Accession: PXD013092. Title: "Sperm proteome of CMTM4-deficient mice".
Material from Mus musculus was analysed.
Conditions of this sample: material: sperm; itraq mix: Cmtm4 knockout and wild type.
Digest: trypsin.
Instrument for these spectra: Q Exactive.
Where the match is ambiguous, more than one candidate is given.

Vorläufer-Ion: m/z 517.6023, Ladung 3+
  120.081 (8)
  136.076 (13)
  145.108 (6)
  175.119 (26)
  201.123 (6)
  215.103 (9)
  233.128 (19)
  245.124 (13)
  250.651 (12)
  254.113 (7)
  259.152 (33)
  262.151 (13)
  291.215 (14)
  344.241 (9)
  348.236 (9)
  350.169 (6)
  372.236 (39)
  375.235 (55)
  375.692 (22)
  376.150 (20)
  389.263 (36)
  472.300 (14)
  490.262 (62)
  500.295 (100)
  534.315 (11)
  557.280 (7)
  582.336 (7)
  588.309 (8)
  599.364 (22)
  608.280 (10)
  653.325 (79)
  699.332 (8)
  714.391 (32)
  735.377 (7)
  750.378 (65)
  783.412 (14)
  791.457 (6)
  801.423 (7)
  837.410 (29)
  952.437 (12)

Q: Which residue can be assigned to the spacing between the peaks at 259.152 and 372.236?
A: The distance between the peaks is 113.084, which fits the residue mass of leucine or isoleucine (L/I), 113.084.

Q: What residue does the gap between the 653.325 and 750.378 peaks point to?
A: Spacing 97.053 -> proline (P), residue mass 97.053.

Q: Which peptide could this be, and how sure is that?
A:
  (+144.10)-NIQVDSPYDISR, probability 99%

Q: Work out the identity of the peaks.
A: [(500.295, "b(3)+"), (653.325, "y(5)+"), (750.378, "y(6)+"), (490.262, "y(4)+"), (375.235, "y(3)+"), (372.236, "b(2)+"), (259.152, "b(1)+"), (714.391, "b(5)+"), (837.410, "y(7)+"), (175.119, "y(1)+"), (599.364, "b(4)+"), (375.692, "y(6)++"), (376.150, "int(PYD)"), (472.300, "a(3)+"), (783.412, "b(6)-H2O+"), (245.124, "y(2)-NH3+"), (136.076, "Y immonium"), (262.151, "y(2)+"), (952.437, "y(8)+"), (215.103, "int(VD)"), (344.241, "a(2)+"), (801.423, "b(6)+"), (582.336, "b(4)-NH3+"), (145.108, "tag ion"), (201.123, "int(IS)")]

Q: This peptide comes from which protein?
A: Dolichyl-diphosphooligosaccharide--protein glycosyltransferase subunit 1 (Rpn1, Q91YQ5), residues 381 to 392.